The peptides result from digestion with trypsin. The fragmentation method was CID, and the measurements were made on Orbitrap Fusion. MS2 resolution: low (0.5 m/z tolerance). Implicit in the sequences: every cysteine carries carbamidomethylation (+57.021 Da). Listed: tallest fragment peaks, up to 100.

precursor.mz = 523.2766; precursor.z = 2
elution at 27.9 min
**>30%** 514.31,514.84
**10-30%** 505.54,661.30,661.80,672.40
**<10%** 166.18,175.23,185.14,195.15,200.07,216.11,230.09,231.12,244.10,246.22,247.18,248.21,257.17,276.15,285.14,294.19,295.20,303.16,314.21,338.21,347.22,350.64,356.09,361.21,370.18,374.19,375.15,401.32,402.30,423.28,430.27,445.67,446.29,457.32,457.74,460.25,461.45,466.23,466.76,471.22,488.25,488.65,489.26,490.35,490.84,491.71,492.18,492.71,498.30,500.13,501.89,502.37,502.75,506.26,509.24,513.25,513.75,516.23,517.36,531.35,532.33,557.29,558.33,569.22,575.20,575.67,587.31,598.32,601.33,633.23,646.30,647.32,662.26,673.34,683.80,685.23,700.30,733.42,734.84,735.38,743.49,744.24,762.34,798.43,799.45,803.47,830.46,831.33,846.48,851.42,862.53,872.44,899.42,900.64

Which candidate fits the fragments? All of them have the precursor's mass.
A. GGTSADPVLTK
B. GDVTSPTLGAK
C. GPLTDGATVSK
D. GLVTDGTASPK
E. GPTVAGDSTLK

Final answer: A, GGTSADPVLTK. Matching the b and y ions to the spectrum gives 15 for A, 5 for B, 3 for C, 4 for D and 5 for E.

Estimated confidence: 0.99
Interpreted peaks: y_3 at 361.21, y_4 at 460.25, y_5 at 557.29, y_6 at 672.40, y_7 at 743.49, y_8 at 830.46, b_3 at 216.11, b_4 at 303.16, b_5 at 374.19, b_6 at 489.26, b_9 at 798.43, b_10 at 899.42, b_4-H2O at 285.14, b_5-H2O at 356.09, b_6-H2O at 471.22, precursor-H2O++ at 514.31, b_5 isotope at 375.15, y_6 isotope at 673.34, b_9 isotope at 799.45, y_8 isotope at 831.33